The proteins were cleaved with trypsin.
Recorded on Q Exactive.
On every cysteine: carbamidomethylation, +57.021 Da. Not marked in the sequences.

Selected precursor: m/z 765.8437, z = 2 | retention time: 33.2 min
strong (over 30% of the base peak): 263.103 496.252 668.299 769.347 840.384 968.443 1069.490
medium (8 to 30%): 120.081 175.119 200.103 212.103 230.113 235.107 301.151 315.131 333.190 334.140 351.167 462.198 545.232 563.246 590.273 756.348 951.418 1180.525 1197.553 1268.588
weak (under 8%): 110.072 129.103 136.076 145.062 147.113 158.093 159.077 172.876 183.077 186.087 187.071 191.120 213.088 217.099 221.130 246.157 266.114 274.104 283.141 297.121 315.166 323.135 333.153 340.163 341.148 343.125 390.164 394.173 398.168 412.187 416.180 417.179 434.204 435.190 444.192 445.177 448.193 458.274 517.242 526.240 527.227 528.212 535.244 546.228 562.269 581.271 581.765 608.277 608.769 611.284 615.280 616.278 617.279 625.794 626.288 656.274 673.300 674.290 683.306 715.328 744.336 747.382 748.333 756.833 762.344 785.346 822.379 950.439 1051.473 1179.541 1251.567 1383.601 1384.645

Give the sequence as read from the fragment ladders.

For precursor m/z 765.8437 and charge 2+: neutral mass 1529.673 Da.

For the y series, read from the C-terminus and start from water plus a proton (19.018):
y1 175.119: +156.101 = R
y2 246.157: +71.038 = A
y3 333.190: +87.033 = S
y4 496.252: +163.062 = Y
y5 611.284: +115.032 = D
y6 668.299: +57.015 = G
y7 769.347: +101.048 = T
y8 840.384: +71.037 = A
y9 968.443: +128.059 = Q
y10 1069.490: +101.047 = T
y11 1197.553: +128.063 = Q
y12 1268.588: +71.035 = A
y13 1383.601: +115.013 = D
The gap from the last y ion to the whole peptide (MH+) is 147.08, which corresponds to F

b ions read from the N-terminal end; the starting point is a proton (1.007):
b2 263.103: +262.096 = possibly D + F, or M + M
b3 334.140: +71.037 = A
b4 462.198: +128.058 = Q
b5 563.246: +101.048 = T
b7 762.344: +199.098 = possibly A + Q

The match is FDAQTQATGDYSAR (calculated mass 1529.675 Da).

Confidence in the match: confident, 99%
Peak assignments:
mz,ion
120.081,Imm-F
136.076,Imm-Y
158.093,y1-NH3
159.077,int. TG
175.119,y1
187.071,int. DA
200.103,int. AQ
212.103,int. QT-H2O
230.113,int. QT
235.107,a2
246.157,y2
263.103,b2
274.104,int. TGD
283.141,int. AQT-H2O
301.151,int. AQT
315.131,int. DAQ
333.190,y3
334.140,b3
412.187,y8-NH3^2+
416.180,int. DAQT
434.204,a4
444.192,b4-H2O
445.177,b4-NH3
462.198,b4
496.252,y4
526.240,y10-H2O^2+
535.244,y10^2+
545.232,b5-H2O
563.246,b5
590.273,y11-H2O^2+
611.284,y5
625.794,y12-H2O^2+
626.288,y12-NH3^2+
668.299,y6
673.300,b6-H2O
683.306,y13-H2O^2+
744.336,b7-H2O
756.833,parent-H2O^2+
762.344,b7
769.347,y7
822.379,y8-H2O
840.384,y8
950.439,y9-H2O
951.418,y9-NH3
968.443,y9
1051.473,y10-H2O
1069.490,y10
1179.541,y11-H2O
1180.525,y11-NH3
1197.553,y11
1251.567,y12-NH3
1268.588,y12
1383.601,y13